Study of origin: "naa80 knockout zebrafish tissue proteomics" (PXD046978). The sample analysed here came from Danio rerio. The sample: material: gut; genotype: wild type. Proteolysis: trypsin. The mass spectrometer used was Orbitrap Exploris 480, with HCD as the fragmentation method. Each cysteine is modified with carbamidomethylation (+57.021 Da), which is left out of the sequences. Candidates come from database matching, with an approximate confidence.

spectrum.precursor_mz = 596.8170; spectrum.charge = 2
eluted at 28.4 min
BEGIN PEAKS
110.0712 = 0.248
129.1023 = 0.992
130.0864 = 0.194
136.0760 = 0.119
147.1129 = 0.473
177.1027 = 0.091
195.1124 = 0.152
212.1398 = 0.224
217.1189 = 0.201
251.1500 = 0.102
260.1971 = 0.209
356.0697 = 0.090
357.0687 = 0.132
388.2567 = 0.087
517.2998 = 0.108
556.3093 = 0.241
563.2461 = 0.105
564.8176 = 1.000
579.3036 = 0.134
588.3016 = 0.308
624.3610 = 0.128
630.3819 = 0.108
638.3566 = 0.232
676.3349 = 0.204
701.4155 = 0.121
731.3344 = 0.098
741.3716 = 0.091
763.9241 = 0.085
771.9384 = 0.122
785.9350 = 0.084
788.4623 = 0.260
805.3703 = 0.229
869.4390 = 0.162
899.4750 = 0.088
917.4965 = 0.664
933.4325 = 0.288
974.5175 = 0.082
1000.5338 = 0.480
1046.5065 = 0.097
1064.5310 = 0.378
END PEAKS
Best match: KM[+15.9949]ESALEQIK
Estimated confidence: 99%
Elemental formula: C50H89N13O18S; Calculated mass: 1191.6169 Da; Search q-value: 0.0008; Protein: Transaldolase (taldo1, Q6P6Y0); Protein positions: 10-19; Order not fixed by the main ion series: none
Ion assignments: 129.1023 y1-H2O | 130.0864 y1-NH3 | 147.1129 y1 | 212.1398 b2-CH4SO | 260.1971 y2 | 388.2567 y3 | 517.2998 y4 | 563.2461 b5 | 564.8176 precursor-CH4SO(2+) | 588.3016 precursor-NH3(2+) | 630.3819 y5 | 676.3349 b6 | 701.4155 y6 | 788.4623 y7 | 805.3703 b7 | 869.4390 b8-CH4SO | 899.4750 y8-H2O | 917.4965 y8 | 933.4325 b8 | 1000.5338 y9-CH4SO | 1046.5065 b9 | 1064.5310 y9